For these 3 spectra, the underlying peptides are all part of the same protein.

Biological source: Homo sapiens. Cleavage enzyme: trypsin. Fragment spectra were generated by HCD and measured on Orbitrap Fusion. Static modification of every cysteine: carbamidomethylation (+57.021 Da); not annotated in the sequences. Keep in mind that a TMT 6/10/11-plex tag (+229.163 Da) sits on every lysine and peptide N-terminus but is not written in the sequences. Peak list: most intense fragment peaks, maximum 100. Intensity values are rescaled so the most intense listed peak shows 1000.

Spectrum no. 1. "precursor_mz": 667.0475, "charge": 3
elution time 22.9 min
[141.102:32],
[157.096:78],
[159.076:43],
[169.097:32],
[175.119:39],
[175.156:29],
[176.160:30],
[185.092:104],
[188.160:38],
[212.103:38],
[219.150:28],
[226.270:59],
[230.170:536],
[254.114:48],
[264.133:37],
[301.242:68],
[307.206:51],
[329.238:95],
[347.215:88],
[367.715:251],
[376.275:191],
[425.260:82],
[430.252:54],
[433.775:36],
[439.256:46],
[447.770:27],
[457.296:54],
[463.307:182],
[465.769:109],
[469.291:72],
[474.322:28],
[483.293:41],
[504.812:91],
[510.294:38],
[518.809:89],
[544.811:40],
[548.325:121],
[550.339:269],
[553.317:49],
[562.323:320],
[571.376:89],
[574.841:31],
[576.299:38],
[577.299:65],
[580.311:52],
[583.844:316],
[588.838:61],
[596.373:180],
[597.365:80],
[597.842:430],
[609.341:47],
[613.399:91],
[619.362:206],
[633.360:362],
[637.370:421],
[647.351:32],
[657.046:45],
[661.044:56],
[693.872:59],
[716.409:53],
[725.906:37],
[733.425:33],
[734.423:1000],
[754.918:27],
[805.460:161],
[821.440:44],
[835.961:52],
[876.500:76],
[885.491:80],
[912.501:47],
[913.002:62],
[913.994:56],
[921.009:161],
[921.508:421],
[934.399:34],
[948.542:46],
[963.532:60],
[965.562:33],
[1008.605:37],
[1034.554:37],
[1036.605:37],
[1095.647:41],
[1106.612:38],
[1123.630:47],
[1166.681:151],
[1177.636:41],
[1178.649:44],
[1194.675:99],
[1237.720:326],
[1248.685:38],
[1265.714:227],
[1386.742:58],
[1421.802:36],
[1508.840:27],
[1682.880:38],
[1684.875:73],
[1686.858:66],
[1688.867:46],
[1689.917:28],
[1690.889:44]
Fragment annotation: 141.102: int(AP-CO), 157.096: int(PS-CO), 159.076: int(SA), 169.097: int(AP), 185.092: int(PS), 230.170: cleaved tag, 301.242: a1, 307.206: b3^2, 329.238: b1, 347.215: b4-NH3^2, 367.715: y5^2, 376.275: y1, 439.256: b6-NH3^2, 447.770: b6^2, 457.296: b2, 463.307: y2, 483.293: b7^2, 510.294: b8-NH3^2, 518.809: b8^2, 550.339: y3, 553.317: b9-H2O^2, 562.323: b9^2, 588.838: b10-H2O^2, 596.373: b3-NH3, 597.842: b10^2, 613.399: b3, 619.362: y4-H2O, 633.360: b11^2, 637.370: y4, 661.044: precursor-H2O^3, 693.872: y13^2, 716.409: y5-H2O, 734.423: y5, 805.460: y6, 835.961: y15^2, 876.500: y7, 948.542: b7-NH3, 963.532: y8, 965.562: b7, 1036.605: b8, 1095.647: a9, 1106.612: b9-NH3, 1123.630: b9, 1166.681: a10, 1194.675: b10, 1237.720: a11, 1248.685: b11-NH3, 1265.714: b11, 1386.742: y13
Call: VQRPPSAASAAPSSSK
Conf.: high, 99%
Next best: none in contention

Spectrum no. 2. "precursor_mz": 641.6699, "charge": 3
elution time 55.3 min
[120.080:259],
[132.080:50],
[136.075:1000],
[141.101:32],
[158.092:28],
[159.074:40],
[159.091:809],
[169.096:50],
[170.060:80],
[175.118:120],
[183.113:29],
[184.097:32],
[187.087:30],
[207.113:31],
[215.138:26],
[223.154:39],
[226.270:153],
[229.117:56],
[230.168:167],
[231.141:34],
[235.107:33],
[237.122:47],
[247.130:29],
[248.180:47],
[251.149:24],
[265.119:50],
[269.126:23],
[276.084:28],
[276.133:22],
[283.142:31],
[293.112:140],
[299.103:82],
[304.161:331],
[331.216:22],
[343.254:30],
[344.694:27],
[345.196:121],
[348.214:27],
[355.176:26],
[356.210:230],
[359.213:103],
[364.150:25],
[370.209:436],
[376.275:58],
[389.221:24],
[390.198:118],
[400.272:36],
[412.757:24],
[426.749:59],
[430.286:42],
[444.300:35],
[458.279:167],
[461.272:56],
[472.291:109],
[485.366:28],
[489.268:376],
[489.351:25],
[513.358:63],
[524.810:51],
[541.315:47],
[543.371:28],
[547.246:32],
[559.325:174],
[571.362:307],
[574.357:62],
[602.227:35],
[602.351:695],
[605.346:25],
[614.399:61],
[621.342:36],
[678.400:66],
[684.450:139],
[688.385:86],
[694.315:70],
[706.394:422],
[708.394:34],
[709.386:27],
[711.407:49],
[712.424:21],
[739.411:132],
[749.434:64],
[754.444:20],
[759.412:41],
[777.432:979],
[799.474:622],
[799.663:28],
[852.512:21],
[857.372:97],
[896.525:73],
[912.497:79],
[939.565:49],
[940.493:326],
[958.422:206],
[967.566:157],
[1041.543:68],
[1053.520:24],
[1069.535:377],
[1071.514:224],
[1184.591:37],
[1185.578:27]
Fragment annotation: 120.080: immonium F, 136.075: immonium Y, 158.092: y1-NH3, 175.118: y1, 230.168: cleaved tag, 265.119: y4-H2O^2, 304.161: y2, 370.209: b4^2, 390.198: b1, 426.749: b5^2, 461.272: a2, 489.268: b2, 524.810: b7-H2O^2, 547.246: y4, 574.357: a3, 602.351: b3, 694.315: y5, 739.411: b4, 857.372: y6, 958.422: y7, 1071.514: y8, 1184.591: y9
Call: CVLHLLTYFQDER
Conf.: high, 99%
Next best: none in contention

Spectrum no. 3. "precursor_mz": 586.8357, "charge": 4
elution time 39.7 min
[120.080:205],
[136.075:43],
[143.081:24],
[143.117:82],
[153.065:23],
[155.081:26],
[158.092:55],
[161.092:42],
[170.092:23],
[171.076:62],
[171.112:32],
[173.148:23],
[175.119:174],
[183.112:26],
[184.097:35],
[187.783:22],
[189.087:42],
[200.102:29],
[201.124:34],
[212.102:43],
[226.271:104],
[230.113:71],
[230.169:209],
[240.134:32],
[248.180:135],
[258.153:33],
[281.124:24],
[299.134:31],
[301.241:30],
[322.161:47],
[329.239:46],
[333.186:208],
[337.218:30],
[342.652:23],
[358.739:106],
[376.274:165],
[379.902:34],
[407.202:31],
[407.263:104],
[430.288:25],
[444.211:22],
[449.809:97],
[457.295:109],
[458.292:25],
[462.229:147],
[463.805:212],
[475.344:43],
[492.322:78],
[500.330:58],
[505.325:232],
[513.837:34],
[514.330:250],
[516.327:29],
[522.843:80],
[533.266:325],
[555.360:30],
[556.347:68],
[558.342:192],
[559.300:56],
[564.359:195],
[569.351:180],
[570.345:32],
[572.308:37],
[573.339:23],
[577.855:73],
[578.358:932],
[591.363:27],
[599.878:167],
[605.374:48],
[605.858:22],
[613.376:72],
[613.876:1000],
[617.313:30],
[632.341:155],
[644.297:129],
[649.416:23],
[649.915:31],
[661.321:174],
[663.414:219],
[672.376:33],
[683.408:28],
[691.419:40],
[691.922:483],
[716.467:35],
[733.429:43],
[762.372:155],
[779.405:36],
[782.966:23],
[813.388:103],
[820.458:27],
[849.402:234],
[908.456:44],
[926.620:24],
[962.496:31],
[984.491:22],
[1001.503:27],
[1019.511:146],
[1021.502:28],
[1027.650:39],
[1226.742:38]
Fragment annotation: 143.117: int(AV-CO), 158.092: y1-NH3, 161.092: int(ST-CO), 171.076: int(ST-H2O), 171.112: int(AV), 175.119: y1, 183.112: int(LS-H2O), 189.087: int(ST), 200.102: int(QA), 201.124: int(LS), 212.102: int(TQ-H2O), 230.113: int(TQ), 230.169: cleaved tag, 258.153: y2-H2O, 322.161: y6-H2O^2, 333.186: y3, 358.739: b2^2, 407.263: b3^2, 462.229: y4, 463.805: b4^2, 505.325: b5-H2O^2, 514.330: b5^2, 533.266: y5, 569.351: b6-H2O^2, 578.358: b6^2, 613.876: b7^2, 644.297: y6-NH3, 661.321: y6, 663.414: b8^2, 683.408: b9-NH3^2, 691.922: b9^2, 716.467: b2, 762.372: y7, 782.966: b11-H2O^2, 849.402: y8, 962.496: y9, 1001.503: y10-H2O, 1019.511: y10, 1027.650: b5, 1226.742: b7
Call: KEPLTQAVGLSTQAEGTR
Conf.: high, 99%
Next best: none in contention

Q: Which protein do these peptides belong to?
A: Nucleoporin NUP188 (NUP188, Q5SRE5).